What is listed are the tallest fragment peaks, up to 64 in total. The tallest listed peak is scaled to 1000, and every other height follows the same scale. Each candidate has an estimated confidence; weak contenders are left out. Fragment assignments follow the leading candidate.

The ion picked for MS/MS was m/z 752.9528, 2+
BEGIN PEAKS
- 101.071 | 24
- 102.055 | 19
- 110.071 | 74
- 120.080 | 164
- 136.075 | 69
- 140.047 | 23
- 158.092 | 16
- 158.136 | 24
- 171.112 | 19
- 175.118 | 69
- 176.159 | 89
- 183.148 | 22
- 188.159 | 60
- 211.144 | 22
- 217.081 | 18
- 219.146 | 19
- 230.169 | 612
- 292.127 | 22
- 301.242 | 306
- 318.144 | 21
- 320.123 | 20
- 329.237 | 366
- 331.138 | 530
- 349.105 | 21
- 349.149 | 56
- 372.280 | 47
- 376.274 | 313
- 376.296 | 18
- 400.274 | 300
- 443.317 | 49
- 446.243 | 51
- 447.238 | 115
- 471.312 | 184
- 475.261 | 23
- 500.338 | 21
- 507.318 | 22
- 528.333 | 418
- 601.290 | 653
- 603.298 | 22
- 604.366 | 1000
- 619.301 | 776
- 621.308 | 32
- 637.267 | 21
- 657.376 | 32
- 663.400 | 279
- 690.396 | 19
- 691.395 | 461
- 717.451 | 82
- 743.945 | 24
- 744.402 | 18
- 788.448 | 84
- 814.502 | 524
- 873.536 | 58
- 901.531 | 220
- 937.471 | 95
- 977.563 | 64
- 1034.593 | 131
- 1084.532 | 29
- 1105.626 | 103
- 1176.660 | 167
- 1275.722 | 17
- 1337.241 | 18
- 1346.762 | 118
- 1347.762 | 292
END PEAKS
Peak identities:
376.274,y1 +K[+229.1629]
507.318,y2 +M
604.366,y3 +P
717.451,y4 +L
814.502,y5 +P
977.563,y6 +Y
1034.593,y7 +G
1105.626,y8 +A
1176.660,y9 +A
329.237,b1 +[+229.1629]-V
400.274,b2 +A
471.312,b3 +A
528.333,b4 +G
691.395,b5 +Y
788.448,b6 +P
901.531,b7 +L
301.242,a1
372.280,a2
443.317,a3
500.338,a4
663.400,a5
873.536,a7
743.945,prec-H2O²⁺
183.148,int(PL-CO)
211.144,int(PL)
292.127,int(AGY)
318.144,int(GYP)
136.075,imm(Y)
230.169,whole tag
Top hit: [+229.1629]-VAAGYPLPMK[+229.1629]
How sure: 99%
Mods: a TMT 6/10/11-plex tag on the N-terminus and a TMT 6/10/11-plex tag on K10; Calculated monoisotopic mass: 1503.8889 Da; Share of listed intensity explained: 62%; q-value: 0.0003; Neutral mass: 1503.891 Da; Stretches of unproven order: none

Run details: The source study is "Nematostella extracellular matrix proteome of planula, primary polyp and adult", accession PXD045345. The sample analysed here came from Nematostella vectensis. Sample conditions: material: decellularized mesoglea (extracellular matrix). The protein sample was treated with trypsin for digestion. Data acquired on Q Exactive.